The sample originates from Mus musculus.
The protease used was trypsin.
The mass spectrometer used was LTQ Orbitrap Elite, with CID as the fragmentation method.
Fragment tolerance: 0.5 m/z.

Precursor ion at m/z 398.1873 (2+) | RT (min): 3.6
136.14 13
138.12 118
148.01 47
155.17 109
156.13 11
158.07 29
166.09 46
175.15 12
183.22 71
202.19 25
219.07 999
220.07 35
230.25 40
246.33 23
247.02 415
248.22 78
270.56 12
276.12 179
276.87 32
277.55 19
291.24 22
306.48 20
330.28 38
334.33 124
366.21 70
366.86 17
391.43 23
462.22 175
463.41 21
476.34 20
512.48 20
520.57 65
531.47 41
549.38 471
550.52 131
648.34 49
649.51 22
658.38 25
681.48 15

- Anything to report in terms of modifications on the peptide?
  Yes, the peptide is modified: oxidation on M1.

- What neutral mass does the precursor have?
  The expression (m/z − 1.00728) × 2 evaluates to 794.360 Da.

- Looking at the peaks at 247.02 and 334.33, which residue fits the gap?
  The gap equals 87.31 and corresponds to serine (S), which has a residue mass of 87.03.

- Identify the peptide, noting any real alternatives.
  M[Oxidation]VSGETR
Estimated confidence: 99%
Other possibilities: none in contention

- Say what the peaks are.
  158.07 -> y1-NH3+, 175.15 -> y1+, 219.07 -> a2+, 247.02 -> b2+, 276.12 -> y2+, 334.33 -> b3+, 462.22 -> y4+, 463.41 -> y4+ M+1, 549.38 -> y5+, 550.52 -> y5+ M+1, 648.34 -> y6+, 649.51 -> y6+ M+1